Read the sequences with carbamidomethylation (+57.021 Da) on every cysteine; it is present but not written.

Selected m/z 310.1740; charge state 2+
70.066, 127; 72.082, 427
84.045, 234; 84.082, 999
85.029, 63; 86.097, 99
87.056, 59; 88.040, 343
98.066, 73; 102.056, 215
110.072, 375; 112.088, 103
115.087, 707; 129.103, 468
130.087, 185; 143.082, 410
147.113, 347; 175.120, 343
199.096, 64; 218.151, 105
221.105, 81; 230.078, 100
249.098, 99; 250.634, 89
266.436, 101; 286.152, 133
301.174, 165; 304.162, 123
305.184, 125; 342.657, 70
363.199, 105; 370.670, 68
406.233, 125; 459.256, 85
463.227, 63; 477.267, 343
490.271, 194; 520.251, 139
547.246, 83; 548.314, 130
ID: AAATSAK (very high)
Formula: C25H46N8O10
Theoretical neutral mass: 618.3337 Da
Share of listed intensity explained: 51%
Bond coverage: 6 of 6
Protein match: Nucleolin (NCL, P19338)
Observed mass: 618.333 Da
Order taken from the database: none
Fragment assignments:
70.066, 127 "unassigned"; 72.082, 427 "unassigned"
84.045, 234 "unassigned"; 84.082, 999 "K-17 immonium"
85.029, 63 "unassigned"; 86.097, 99 "unassigned"
87.056, 59 "unassigned"; 88.040, 343 "unassigned"
98.066, 73 "unassigned"; 102.056, 215 "unassigned"
110.072, 375 "unassigned"; 112.088, 103 "unassigned"
115.087, 707 "a2"; 129.103, 468 "y1-18"
130.087, 185 "y1-17"; 143.082, 410 "b2"
147.113, 347 "y1"; 175.120, 343 "unassigned"
199.096, 64 "unassigned"; 218.151, 105 "y2"
221.105, 81 "unassigned"; 230.078, 100 "unassigned"
249.098, 99 "unassigned"; 250.634, 89 "unassigned"
266.436, 101 "unassigned"; 286.152, 133 "unassigned"
301.174, 165 "prec-18^2+"; 304.162, 123 "unassigned"
305.184, 125 "y3"; 342.657, 70 "unassigned"
363.199, 105 "unassigned"; 370.670, 68 "unassigned"
406.233, 125 "y4"; 459.256, 85 "y5-18"
463.227, 63 "unassigned"; 477.267, 343 "y5"
490.271, 194 "unassigned"; 520.251, 139 "unassigned"
547.246, 83 "unassigned"; 548.314, 130 "y6"

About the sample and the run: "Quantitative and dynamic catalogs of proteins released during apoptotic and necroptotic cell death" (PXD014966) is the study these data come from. The sample comes from Homo sapiens. Sample details: time: 7 h; method: label-free. Peptides were produced with trypsin as the protease. Fragmentation was carried out by HCD.